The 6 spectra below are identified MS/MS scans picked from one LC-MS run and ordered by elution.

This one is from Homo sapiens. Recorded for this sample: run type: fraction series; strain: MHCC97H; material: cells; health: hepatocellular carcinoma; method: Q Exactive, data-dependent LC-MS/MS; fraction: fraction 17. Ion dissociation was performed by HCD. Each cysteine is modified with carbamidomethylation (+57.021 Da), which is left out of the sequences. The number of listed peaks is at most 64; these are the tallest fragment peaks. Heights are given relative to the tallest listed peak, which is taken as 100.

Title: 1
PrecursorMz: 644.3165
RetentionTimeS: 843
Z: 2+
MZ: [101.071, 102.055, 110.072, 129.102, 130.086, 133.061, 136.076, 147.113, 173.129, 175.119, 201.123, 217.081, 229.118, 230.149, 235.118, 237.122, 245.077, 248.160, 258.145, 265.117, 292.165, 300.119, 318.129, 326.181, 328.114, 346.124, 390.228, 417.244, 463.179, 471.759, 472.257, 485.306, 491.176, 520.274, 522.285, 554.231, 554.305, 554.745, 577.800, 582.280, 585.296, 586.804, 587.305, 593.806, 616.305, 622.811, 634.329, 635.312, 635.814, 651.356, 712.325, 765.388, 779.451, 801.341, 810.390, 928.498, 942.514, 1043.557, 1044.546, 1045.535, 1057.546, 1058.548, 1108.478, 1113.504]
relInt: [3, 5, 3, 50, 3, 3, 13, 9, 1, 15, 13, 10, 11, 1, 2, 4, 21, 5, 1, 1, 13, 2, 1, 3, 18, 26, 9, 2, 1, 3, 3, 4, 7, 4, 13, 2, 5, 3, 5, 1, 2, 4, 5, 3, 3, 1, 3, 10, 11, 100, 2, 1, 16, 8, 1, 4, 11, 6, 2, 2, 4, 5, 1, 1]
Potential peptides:
  DETYKPHLER (0.90)
Monoisotopic mass: 1286.6255 Da
Share of listed intensity explained: 69%
Labelled peaks: {"y5": 651.356, "b3": 346.124, "b2": 245.077, "b3-H2O": 328.114, "y6": 779.451, "y1": 175.119, "imm(Y)": 136.076, "y8^2": 522.285, "internal YK": 292.165, "y7": 942.514, "precursor-NH3^2": 635.814, "a2": 217.081, "precursor-H2O^2": 635.312, "y6^2": 390.228, "b4-H2O": 491.176, "y8": 1043.557, "y9^2 iso1": 587.305, "y9-H2O^2": 577.800, "imm(E)": 102.055, "y4": 554.305, "y9^2": 586.804, "internal TY-CO": 237.122, "y7^2 iso1": 472.257, "y7^2": 471.759, "imm(H)": 110.072, "y5^2": 326.181, "y5-NH3": 634.329, "internal PH": 235.118, "y3": 417.244, "a3": 318.129, "internal TY": 265.117}

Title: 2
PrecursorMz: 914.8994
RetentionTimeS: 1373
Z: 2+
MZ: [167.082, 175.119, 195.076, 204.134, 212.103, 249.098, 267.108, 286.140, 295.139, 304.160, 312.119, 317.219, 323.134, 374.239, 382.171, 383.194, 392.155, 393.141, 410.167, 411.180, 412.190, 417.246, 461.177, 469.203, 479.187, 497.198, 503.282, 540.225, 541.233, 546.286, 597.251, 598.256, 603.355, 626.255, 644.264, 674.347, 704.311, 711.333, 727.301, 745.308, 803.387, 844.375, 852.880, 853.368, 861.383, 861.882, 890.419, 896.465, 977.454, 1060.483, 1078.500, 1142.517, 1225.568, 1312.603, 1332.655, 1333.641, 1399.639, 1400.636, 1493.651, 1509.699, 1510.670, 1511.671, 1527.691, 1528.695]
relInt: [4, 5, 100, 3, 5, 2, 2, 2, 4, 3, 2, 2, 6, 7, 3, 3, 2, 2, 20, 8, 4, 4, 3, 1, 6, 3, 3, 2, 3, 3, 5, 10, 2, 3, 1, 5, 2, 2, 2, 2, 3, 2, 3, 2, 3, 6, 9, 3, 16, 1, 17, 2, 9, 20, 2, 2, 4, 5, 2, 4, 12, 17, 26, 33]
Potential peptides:
  [Acetyl]-QMQSSFTSSEQELER (0.90)
Monoisotopic mass: 1827.7945 Da
Share of listed intensity explained: 43%
Labelled peaks: {"y13 iso1": 1528.695, "y13": 1527.691, "y11": 1312.603, "y13-NH3 iso1": 1511.671, "y9": 1078.500, "y8": 977.454, "y13-NH3": 1510.670, "y7": 890.419, "y10": 1225.568, "y1": 175.119, "y12 iso1": 1400.636, "y5": 674.347, "y12": 1399.639, "y3": 417.246, "y6": 803.387, "y2": 304.160, "y4": 546.286, "y9-H2O": 1060.483}

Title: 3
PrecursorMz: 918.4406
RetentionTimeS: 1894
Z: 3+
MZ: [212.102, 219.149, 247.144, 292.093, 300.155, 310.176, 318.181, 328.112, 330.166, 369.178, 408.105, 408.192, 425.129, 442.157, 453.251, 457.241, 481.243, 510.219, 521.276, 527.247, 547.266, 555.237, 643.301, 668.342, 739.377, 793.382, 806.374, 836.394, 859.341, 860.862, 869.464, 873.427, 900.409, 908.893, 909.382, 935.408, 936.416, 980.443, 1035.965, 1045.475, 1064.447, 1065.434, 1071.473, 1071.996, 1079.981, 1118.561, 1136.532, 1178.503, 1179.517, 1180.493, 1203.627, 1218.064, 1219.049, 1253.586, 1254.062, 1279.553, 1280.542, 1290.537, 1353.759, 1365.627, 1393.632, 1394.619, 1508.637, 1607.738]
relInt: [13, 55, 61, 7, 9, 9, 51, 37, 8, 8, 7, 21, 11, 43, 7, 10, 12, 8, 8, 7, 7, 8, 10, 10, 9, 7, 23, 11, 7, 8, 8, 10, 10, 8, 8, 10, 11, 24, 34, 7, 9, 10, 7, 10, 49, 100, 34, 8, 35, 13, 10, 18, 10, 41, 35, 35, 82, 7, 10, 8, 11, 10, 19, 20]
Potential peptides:
  VFAYIAQSQHNQSLECHAFLCTK picked at isotope +1 (0.90)
Monoisotopic mass: 2751.2897 Da
Share of listed intensity explained: 40%
Labelled peaks: {"b2": 247.144, "a2": 219.149, "b3": 318.181, "y18^2": 1079.981, "y21^2": 1253.586, "y17-NH3^2": 1035.965, "y19^2": 1136.532, "y16^2": 980.443, "y3": 408.192, "y13": 1607.738, "y20^2": 1218.064, "b4": 481.243, "y5": 668.342, "y6": 739.377, "y11": 1365.627, "y4": 521.276, "y8-NH3^2": 510.219, "internal SLE": 330.166, "y18-NH3^2": 1071.473, "a4": 453.251}

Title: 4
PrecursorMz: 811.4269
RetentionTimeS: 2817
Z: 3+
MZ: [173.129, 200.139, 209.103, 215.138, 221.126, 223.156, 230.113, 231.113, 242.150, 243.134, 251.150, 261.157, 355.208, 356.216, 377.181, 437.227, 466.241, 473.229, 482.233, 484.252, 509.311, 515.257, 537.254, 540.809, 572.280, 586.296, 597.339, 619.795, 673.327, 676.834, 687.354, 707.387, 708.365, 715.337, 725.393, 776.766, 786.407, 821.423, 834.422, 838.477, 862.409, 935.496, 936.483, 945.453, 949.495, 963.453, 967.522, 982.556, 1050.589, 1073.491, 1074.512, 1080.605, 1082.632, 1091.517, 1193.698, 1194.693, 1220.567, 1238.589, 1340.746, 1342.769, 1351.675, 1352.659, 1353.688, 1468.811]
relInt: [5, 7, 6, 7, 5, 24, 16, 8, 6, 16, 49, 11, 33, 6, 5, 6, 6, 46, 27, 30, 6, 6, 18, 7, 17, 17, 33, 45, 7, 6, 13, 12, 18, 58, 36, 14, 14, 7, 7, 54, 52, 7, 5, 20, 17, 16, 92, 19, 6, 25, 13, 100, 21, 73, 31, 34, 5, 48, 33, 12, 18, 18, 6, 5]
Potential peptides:
  HLTYAEFTQFLLEIQLEHAK picked at isotope +1 (0.90)
Monoisotopic mass: 2430.2583 Da
Share of listed intensity explained: 84%
Labelled peaks: {"y9": 1080.605, "y8": 967.522, "b9": 1091.517, "b6": 715.337, "y7": 838.477, "b7": 862.409, "b2": 251.150, "b10": 1238.589, "b8-H2O^2": 473.229, "b10^2": 619.795, "y6": 725.393, "y10 iso1": 1194.693, "y3": 355.208, "y11": 1340.746, "y5": 597.339, "y10": 1193.698, "y4": 484.252, "b8^2": 482.233, "b9-H2O": 1073.491, "a2": 223.156, "b8-H2O": 945.453, "b9-H2O^2": 537.254, "y6-NH3": 708.365, "b11": 1351.675, "b5": 586.296, "y8-H2O": 949.495, "internal LE": 243.134, "internal TQ": 230.113, "b8": 963.453, "y6-H2O": 707.387, "internal FL": 261.157, "y9^2": 540.809, "internal LT": 215.138, "y2-H2O": 200.139, "internal HA": 209.103, "y4-H2O": 466.241, "b4": 515.257, "internal IQ": 242.150, "internal LLE": 356.216, "b10-H2O": 1220.567, "internal FTQ": 377.181, "y12": 1468.811}

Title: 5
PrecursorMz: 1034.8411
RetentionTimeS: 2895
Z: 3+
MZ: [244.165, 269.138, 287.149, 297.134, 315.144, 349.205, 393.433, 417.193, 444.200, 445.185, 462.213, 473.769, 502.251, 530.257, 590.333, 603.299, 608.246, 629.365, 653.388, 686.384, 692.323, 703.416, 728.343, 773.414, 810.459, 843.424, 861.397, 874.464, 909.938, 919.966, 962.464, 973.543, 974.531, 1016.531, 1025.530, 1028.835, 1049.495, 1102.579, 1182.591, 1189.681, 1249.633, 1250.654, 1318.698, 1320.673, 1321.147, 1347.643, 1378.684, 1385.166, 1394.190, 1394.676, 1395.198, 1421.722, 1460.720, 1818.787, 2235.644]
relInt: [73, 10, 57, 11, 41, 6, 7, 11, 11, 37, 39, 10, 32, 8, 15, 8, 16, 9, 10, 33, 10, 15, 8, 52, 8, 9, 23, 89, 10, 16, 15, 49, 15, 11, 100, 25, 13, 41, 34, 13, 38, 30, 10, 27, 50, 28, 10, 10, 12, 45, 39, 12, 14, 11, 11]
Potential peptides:
  QWFYLDNVIGHSYGTAFEVTSGGSLQPK picked at isotope +1 (0.90)
Monoisotopic mass: 3100.4931 Da
Share of listed intensity explained: 54%
Labelled peaks: {"y9": 874.464, "y2": 244.165, "a2": 287.149, "y8": 773.414, "y10": 973.543, "y11": 1102.579, "b2": 315.144, "b3": 462.213, "y12": 1249.633, "b3-NH3": 445.185, "y23^2": 1182.591, "y7": 686.384, "y13": 1320.673, "precursor-NH3^3": 1028.835, "b4-NH3": 608.246, "b12": 1460.720, "y26^2": 1394.190, "y14": 1421.722, "b2-H2O": 297.134, "b3-H2O": 444.200, "y26-H2O^2": 1385.166, "y6": 629.365}

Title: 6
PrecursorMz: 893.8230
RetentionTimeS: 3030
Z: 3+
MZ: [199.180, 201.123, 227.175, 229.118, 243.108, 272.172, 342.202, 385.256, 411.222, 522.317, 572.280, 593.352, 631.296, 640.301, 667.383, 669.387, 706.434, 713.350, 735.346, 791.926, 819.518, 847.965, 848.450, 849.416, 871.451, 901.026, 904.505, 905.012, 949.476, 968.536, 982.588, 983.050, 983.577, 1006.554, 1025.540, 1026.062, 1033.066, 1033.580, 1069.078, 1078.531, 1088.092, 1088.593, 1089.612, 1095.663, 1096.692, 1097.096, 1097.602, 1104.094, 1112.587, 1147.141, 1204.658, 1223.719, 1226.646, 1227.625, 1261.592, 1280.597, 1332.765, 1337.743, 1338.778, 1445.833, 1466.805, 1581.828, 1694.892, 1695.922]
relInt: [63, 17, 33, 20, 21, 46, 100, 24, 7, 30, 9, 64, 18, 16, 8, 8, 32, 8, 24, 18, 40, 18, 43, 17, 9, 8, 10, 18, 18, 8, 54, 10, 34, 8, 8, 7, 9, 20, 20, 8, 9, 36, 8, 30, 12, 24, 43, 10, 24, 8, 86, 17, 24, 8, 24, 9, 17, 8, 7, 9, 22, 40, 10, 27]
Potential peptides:
  LLDLSSNQLIDENQLYLIAHLPR picked at isotope +1 (0.90)
Monoisotopic mass: 2677.4439 Da
Share of listed intensity explained: 58%
Labelled peaks: {"b3": 342.202, "y5": 593.352, "a2": 199.180, "y8": 982.588, "y2": 272.172, "b10": 1097.602, "y7": 819.518, "y13": 1581.828, "b2": 227.175, "y6": 706.434, "y4": 522.317, "y9": 1095.663, "y3": 385.256, "y19^2": 1112.587, "y21^2": 1226.646, "y12": 1466.805, "internal NQ": 243.108, "internal LD": 229.118, "y18^2": 1069.078, "y14^2": 847.965, "y15^2 iso1": 905.012, "internal LS": 201.123, "y10": 1223.719, "y15^2": 904.505, "b8": 871.451, "y11^2": 669.387, "y16^2": 968.536}